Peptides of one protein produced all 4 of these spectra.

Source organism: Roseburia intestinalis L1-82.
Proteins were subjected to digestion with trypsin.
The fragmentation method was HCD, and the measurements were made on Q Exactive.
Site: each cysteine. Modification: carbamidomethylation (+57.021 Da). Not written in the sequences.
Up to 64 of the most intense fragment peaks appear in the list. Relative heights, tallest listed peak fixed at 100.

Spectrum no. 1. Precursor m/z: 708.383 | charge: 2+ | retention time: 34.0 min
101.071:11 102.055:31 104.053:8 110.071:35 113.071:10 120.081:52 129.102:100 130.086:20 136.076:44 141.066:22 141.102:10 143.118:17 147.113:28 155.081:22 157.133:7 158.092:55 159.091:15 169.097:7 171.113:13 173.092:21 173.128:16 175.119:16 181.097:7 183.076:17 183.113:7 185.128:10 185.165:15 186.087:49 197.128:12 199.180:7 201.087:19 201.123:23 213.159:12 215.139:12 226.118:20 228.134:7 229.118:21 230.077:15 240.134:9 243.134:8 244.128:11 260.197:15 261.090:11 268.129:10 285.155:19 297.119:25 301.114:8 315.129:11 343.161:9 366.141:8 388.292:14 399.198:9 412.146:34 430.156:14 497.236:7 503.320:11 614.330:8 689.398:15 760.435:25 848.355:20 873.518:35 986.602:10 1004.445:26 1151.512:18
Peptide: EANDILAWDKLK
Assignment confidence: confident
Next best: nothing close
Matched peaks: 102.055 a1, 129.102 y1-18, 130.086 y1-17, 147.113 y1, 159.091 imm(W), 173.092 a2, 183.076 b2-18, 201.087 b2, 260.197 y2, 297.119 b3-18, 301.114 internal AND, 315.129 b3, 343.161 internal NDI, 388.292 y3, 412.146 b4-18, 430.156 b4, 503.320 y4, 689.398 y5, 760.435 y6, 873.518 y7, 986.602 y8

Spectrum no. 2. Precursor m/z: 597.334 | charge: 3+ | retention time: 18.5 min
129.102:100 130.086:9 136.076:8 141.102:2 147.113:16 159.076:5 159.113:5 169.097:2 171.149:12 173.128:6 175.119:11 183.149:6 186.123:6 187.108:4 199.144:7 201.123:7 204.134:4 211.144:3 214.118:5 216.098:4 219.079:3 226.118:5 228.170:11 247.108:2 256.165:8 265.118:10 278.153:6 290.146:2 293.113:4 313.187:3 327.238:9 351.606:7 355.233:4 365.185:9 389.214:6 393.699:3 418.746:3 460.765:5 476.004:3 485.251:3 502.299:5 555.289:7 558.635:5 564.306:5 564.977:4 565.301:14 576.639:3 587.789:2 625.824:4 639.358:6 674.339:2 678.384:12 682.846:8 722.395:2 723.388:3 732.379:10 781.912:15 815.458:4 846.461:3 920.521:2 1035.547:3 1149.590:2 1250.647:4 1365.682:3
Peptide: VKVVNTNDNKISLSMK
Assignment confidence: confident
Next best: nothing close
Matched peaks: 129.102 y1-18, 130.086 y1-17, 147.113 y1, 211.144 b2-17, 228.170 b2, 278.153 y2, 313.187 internal VVN, 327.238 b3, 365.185 y3, 460.765 y8^2+, 564.306 y15^3+, 565.301 y5, 625.824 y11^2+, 678.384 y6, 682.846 y12^2+, 732.379 y13^2+, 781.912 y14^2+, 920.521 y8, 1035.547 y9, 1149.590 y10, 1250.647 y11

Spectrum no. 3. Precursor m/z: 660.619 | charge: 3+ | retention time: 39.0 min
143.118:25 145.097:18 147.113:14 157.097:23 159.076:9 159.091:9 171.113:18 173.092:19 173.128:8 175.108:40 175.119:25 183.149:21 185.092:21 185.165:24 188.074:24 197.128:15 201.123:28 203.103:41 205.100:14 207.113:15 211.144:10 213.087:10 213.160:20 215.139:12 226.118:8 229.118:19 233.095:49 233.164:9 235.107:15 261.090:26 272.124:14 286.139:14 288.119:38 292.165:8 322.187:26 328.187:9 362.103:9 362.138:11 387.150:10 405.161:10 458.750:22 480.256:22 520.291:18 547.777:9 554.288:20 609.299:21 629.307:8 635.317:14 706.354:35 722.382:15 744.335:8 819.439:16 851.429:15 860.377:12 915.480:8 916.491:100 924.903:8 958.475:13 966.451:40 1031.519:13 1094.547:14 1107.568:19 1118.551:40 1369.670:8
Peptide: METMDDYKDELEASFR
Assignment confidence: confident
Next best: nothing close
Matched peaks: 175.119 y1, 233.095 a2, 261.090 b2, 288.119 internal EAS, 322.187 y2, 362.103 internal MDD, 362.138 b3, 480.256 y4, 547.777 y9^2+, 609.299 y5, 629.307 y10^2+, 722.382 y6, 744.335 y12^2+, 851.429 y7, 860.377 y14^2+, 924.903 y15^2+, 966.451 y8, 1094.547 y9

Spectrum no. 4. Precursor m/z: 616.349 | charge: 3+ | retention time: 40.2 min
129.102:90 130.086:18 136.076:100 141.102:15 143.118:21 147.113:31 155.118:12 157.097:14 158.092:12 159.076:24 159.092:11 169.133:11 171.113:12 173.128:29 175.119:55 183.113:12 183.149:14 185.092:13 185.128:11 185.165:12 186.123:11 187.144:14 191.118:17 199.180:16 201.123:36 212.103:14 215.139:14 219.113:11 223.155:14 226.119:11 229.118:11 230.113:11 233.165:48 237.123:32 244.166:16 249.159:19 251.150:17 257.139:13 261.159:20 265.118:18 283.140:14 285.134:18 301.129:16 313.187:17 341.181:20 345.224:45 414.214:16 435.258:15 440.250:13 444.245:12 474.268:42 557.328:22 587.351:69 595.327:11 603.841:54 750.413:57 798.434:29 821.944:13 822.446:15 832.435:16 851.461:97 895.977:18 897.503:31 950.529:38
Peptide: IKESVPSGVVTYLEGIR
Assignment confidence: confident
Next best: nothing close
Matched peaks: 136.076 imm(Y), 158.092 y1-17, 175.119 y1, 341.181 internal VPSG, 345.224 y3, 440.250 b4-18, 444.245 internal KESV, 474.268 y4, 557.328 b5, 587.351 y5, 750.413 y6, 798.434 b8, 851.461 y7, 897.503 b9, 950.529 y8

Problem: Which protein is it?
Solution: 30S ribosomal protein S1 (rpsA_1, C7G8Z2).

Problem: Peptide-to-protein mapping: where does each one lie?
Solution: METMDDYKDELEASFR (1-16), EANDILAWDKLK (91-102), IKESVPSGVVTYLEGIR (115-131), VKVVNTNDNKISLSMK (247-262).

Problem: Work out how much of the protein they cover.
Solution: 61 of its 303 residues (20%).